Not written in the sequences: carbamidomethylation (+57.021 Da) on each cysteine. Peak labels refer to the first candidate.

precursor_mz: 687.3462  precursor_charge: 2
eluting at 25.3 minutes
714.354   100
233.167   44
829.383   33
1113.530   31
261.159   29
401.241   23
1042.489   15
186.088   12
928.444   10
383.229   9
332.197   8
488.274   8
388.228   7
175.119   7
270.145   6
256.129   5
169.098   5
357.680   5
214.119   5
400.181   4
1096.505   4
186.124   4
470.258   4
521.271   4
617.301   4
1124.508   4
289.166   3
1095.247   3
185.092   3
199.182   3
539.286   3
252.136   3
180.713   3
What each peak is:
175.119  y_1
186.088  internal AN
186.124  internal NV-CO
214.119  internal NV
233.167  a_2
261.159  b_2
289.166  y_2
332.197  b_3
357.680  y_6²⁺
388.228  y_3
400.181  internal ANVD
617.301  y_5
714.354  y_6
829.383  y_7
928.444  y_8
1042.489  y_9
1096.505  y_10-NH3
1113.530  y_10
Match: FLANVDPNDVNR (99%)
PTMs: none | Calculated monoisotopic mass: 1372.6735 Da | Precursor error: +3.1 ppm

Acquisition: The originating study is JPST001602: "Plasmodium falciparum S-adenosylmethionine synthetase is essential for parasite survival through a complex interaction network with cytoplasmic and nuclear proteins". Experimental condition: organism: Plasmodium falciparum; strain: NF54; extract: streptavidin pull-down of biotinylated proteins; method: nanoLC-MS/MS Orbitrap Exploris 480 DDA positive mode. The enzyme used for digestion was trypsin. Dissociation method: HCD.